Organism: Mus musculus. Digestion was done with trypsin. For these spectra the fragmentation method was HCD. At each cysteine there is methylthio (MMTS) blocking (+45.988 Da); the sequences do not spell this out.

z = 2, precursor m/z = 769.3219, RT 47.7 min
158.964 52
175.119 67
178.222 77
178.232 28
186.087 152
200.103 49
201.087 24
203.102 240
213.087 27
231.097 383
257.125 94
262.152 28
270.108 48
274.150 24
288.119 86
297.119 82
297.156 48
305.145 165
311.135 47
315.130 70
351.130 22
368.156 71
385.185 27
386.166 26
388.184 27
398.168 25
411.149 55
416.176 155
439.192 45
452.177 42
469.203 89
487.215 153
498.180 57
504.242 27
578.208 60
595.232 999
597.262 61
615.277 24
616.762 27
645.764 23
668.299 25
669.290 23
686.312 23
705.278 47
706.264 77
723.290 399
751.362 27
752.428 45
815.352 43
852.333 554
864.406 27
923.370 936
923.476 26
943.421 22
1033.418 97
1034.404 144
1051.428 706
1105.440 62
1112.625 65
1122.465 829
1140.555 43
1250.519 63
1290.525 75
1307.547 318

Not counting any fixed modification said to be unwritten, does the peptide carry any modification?
Negative.

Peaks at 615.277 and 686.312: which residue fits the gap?
Between the peaks lies a gap of 71.035, matching alanine (A), for which the residue mass is 71.037.

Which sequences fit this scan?
TEGQAQAEQPSCSR (99%)

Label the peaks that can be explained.
y1+	175.119
internal GQ	186.087
internal QA	200.103
internal AE	201.087
a2+	203.102
b2-H2O+	213.087
b2+	231.097
internal GQA	257.125
y2+	262.152
b3-H2O+	270.108
b3+	288.119
internal EGQ-H2O	297.119
internal EGQ	315.130
internal GQAQ	385.185
internal EGQA	386.166
a4+	388.184
b4-H2O+	398.168
y3+	411.149
b4+	416.176
b5-H2O+	469.203
b5+	487.215
y4+	498.180
y5-NH3+	578.208
y5+	595.232
b6-H2O+	597.262
b6+	615.277
y11-H2O++	616.762
y12-NH3++	645.764
b7-H2O+	668.299
b7-NH3+	669.290
b7+	686.312
y6-H2O+	705.278
y6-NH3+	706.264
y6+	723.290
b8+	815.352
y7+	852.333
y8+	923.370
y9-H2O+	1033.418
y9-NH3+	1034.404
y9+	1051.428
y10-NH3+	1105.440
y10+	1122.465
y11+	1250.519
y12-NH3+	1290.525
y12+	1307.547